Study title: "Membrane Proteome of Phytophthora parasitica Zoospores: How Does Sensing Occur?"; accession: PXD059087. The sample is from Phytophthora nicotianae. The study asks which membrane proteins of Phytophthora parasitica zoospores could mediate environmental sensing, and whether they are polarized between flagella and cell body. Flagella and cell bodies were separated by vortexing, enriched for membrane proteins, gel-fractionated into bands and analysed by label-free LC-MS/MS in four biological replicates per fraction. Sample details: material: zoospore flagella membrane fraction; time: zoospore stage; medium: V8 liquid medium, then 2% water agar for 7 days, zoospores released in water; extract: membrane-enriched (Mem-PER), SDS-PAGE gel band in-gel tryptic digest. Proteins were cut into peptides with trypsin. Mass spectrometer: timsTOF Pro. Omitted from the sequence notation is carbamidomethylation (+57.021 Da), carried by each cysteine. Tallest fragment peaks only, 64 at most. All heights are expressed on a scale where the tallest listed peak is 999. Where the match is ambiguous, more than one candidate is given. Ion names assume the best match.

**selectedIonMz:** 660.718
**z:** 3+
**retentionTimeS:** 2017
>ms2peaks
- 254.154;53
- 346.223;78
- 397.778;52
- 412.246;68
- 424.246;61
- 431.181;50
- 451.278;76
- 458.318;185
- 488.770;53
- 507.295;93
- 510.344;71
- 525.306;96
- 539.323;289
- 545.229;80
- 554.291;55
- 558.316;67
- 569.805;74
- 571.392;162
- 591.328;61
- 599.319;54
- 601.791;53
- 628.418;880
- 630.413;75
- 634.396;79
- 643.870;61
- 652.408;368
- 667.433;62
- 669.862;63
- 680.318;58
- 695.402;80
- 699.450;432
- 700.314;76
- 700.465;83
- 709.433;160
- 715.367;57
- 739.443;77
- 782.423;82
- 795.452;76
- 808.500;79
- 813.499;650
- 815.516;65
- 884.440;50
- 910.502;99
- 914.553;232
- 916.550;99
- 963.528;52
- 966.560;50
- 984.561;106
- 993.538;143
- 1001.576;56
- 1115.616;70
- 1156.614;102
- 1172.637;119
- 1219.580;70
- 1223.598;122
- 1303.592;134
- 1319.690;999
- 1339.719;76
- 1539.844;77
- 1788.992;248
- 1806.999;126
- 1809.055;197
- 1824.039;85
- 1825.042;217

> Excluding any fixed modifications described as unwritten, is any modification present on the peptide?
No, there is none to report.

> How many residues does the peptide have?
21 residues.

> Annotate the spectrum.
y5+ = 571.392 | y6+ +G = 628.418 | y7+ +A = 699.450 | y8+ +N = 813.499 | y9+ +T = 914.553 | y10+ +S = 1001.576 | y11+ +N = 1115.616 | y11++ = 558.316 | y12+ +G = 1172.637 | y19+ = 1824.039 | b3+ +GVP = 254.154 | b6+ +VAT = 525.306 | b8+ +VA = 695.402 | b9+ +I = 808.500 | y10-NH3+ = 984.561 | y14-NH3+ = 1339.719 | y16-NH3+ = 1539.844 | y19-NH3+ = 1806.999 | b6-H2O+ = 507.295 | b20-NH3+ = 1788.992 | int. PVATVA = 539.323

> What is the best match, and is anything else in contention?
GVPVATVAIGNSTNAGLLAVR
Estimated confidence: 99%

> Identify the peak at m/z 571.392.
For m/z 571.392, the assignment is y5+: the last 5 residues (LLAVR), charge 1+.

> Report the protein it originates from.
phosphoribosylaminoimidazole carboxylase (L914_10036, W2N851), residues 549 to 569; the same sequence is also encoded elsewhere (other genes: 3).

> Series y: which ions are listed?
y5, y6, y7, y8, y9, y10, y11, y12 and y19.

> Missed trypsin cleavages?
No missed cleavages.